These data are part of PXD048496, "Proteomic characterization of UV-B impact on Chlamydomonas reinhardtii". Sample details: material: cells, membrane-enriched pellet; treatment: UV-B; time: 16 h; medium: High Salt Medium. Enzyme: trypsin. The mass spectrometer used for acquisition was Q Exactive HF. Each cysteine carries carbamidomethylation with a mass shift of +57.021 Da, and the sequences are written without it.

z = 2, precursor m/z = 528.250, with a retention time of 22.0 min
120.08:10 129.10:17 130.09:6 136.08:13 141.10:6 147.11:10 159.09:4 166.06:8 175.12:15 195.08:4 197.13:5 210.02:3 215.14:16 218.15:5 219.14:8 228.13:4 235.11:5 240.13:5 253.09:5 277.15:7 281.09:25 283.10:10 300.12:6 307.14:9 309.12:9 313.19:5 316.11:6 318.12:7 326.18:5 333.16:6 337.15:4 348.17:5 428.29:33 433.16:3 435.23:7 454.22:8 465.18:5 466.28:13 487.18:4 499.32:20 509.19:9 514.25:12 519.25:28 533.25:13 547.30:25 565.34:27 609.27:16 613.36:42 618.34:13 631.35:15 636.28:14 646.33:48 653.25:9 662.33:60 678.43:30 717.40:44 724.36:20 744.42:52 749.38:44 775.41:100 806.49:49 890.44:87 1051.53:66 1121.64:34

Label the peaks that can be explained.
{"y(1)": 175.12, "y(4)": 547.30, "y(5)": 662.33, "y(6)": 775.41, "y(7)": 890.44, "b(1)": 166.06, "b(2)": 281.09, "b(4)": 509.19, "y(2)-NH3": 318.12, "a(2)": 253.09, "precursor-H2O 2+": 519.25}

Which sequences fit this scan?
[+27.9949]-HDLDLVCR (high)